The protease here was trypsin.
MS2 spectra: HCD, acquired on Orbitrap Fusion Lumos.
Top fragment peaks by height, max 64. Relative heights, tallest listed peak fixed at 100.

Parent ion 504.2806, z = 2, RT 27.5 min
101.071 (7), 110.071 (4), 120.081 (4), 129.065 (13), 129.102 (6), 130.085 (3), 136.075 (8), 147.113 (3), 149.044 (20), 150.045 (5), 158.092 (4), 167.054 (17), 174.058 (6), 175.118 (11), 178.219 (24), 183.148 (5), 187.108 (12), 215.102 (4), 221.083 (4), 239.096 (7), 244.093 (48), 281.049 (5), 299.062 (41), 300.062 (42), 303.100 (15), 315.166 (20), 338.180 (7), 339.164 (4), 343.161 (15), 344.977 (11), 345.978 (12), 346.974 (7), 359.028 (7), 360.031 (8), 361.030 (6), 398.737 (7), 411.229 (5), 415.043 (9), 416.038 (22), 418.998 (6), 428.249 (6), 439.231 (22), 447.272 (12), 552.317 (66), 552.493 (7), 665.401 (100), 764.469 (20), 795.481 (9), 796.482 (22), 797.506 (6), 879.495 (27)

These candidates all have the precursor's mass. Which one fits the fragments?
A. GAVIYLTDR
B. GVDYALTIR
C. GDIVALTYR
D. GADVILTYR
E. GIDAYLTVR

Best fit: D

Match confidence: very high
Identified fragments: 101.07 = a2; 129.07 = b2; 136.08 = Y immonium; 158.09 = y1-NH3; 175.12 = y1; 187.11 = DV-CO internal; 215.10 = DV internal; 244.09 = b3; 315.17 = a4; 338.18 = y2; 343.16 = b4; 439.23 = y3; 552.32 = y4; 665.40 = y5; 764.47 = y6; 879.50 = y7